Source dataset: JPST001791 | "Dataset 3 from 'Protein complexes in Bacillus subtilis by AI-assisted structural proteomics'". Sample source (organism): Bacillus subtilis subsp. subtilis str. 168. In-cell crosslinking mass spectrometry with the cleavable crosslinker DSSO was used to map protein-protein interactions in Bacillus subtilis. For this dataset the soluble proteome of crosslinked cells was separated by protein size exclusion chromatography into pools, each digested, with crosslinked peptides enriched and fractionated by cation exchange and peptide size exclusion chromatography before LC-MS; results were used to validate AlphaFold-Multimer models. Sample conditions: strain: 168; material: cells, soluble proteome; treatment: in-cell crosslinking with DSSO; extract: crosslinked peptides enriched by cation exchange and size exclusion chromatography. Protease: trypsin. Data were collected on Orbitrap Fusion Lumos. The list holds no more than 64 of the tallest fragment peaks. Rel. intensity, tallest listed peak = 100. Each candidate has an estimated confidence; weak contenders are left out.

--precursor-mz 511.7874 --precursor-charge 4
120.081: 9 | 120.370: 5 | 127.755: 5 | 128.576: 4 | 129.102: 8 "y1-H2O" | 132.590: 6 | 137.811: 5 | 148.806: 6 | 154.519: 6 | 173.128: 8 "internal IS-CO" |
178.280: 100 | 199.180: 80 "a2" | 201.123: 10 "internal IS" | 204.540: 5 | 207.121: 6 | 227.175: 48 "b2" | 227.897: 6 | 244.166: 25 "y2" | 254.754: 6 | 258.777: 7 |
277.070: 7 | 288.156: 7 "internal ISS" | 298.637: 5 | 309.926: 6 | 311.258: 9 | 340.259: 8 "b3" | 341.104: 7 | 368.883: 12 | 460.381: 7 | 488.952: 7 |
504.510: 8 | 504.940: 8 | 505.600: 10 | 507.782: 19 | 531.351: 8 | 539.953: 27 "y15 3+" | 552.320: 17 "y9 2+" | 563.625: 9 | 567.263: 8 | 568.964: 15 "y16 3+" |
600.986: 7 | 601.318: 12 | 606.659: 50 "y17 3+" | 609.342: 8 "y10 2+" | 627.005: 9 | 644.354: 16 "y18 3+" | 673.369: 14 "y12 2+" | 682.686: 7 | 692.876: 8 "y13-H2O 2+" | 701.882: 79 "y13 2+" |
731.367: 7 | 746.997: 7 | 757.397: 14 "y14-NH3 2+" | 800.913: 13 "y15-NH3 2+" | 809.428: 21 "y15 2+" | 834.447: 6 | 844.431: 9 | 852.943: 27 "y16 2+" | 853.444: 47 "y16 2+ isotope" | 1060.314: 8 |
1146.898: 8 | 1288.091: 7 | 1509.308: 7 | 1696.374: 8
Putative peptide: ILISSQGGANPLNRHELPK
Conf.: almost certain, 99%
Modified residues: none | Chemical formula: C89H150N28O27 | Monoisotopic mass: 2043.1225 Da | Precursor mass error: -1.0 ppm | Bonds covered: 9 of 18 | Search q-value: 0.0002 | Source protein: DNA polymerase III PolC-type (polC, P13267) | Precursor neutral mass: 2043.120 Da | Order not shown by the fragments: S5-Q6, G8-A9, P11-L17, P18-K19